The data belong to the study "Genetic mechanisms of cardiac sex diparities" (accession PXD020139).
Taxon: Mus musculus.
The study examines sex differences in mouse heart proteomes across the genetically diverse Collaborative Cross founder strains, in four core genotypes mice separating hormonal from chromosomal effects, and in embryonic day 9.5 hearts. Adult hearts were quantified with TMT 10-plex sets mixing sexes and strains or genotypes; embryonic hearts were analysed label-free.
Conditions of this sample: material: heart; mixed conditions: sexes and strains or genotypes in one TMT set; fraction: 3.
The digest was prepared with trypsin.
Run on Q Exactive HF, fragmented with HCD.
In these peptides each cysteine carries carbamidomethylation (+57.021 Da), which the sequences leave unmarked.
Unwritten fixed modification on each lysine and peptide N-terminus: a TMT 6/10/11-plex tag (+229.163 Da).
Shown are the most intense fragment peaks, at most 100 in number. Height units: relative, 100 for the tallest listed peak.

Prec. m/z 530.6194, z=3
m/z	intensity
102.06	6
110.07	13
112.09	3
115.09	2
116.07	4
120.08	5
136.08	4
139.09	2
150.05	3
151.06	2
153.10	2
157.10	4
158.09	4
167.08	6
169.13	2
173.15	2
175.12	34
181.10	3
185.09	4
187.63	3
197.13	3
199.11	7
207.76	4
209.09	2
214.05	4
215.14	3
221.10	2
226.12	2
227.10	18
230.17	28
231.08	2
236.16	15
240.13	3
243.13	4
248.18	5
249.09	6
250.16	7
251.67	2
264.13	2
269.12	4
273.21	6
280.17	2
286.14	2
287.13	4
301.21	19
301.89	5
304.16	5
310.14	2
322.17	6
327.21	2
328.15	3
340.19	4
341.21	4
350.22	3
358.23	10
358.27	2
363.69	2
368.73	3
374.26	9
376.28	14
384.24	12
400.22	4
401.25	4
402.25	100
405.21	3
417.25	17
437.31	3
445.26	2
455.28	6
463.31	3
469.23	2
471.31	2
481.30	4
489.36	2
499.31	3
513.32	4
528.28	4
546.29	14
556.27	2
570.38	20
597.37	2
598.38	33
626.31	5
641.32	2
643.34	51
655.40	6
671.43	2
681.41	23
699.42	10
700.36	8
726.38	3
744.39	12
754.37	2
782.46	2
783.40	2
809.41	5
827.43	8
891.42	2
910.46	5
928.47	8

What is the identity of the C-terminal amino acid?
The residue is arginine (R).

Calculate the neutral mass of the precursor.
Neutral mass: 1588.836 Da; formula: (m/z − 1.00728) × 3.

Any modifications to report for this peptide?
Yes. Reportable: oxidation on M6.

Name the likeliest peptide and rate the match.
ATPVTM[+15.9949]TPEIER
Probability correct: 99%

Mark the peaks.
175.12 -> y(1), 304.16 -> y(2), 417.25 -> y(3), 546.29 -> y(4), 643.34 -> y(5), 322.17 -> y(5)^2+, 744.39 -> y(6), 891.42 -> y(7), 301.21 -> b(1), 402.25 -> b(2), 499.31 -> b(3), 598.38 -> b(4), 699.42 -> b(5), 158.09 -> y(1)-NH3, 287.13 -> y(2)-NH3, 400.22 -> y(3)-NH3, 528.28 -> y(4)-H2O, 626.31 -> y(5)-NH3, 726.38 -> y(6)-H2O, 363.69 -> y(6)-H2O^2+, 827.43 -> y(7)-CH4SO, 928.47 -> y(8)-CH4SO, 384.24 -> b(2)-H2O, 481.30 -> b(3)-H2O, 681.41 -> b(5)-H2O, 782.46 -> b(6)-CH4SO, 273.21 -> a(1), 374.26 -> a(2), 471.31 -> a(3), 570.38 -> a(4), 671.43 -> a(5), 169.13 -> PV-CO internal, 181.10 -> TP-H2O internal, 197.13 -> PV internal, 199.11 -> TP internal, 209.09 -> PE-H2O internal, 215.14 -> EI-CO internal, 221.10 -> TM[+15.9949]-CO internal, 227.10 -> PE internal, 231.08 -> TM[+15.9949]-H2O internal, 243.13 -> EI internal, 249.09 -> TM[+15.9949] internal, 310.14 -> TPE-H2O internal, 328.15 -> TPE internal, 340.19 -> PEI internal, 469.23 -> PEIE internal, 102.06 -> immonium E, 112.09 -> immonium R-NH3, 230.17 -> tag ion

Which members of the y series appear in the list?
y1, y2, y3, y4, y5, y6 and y7.

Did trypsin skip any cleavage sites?
None.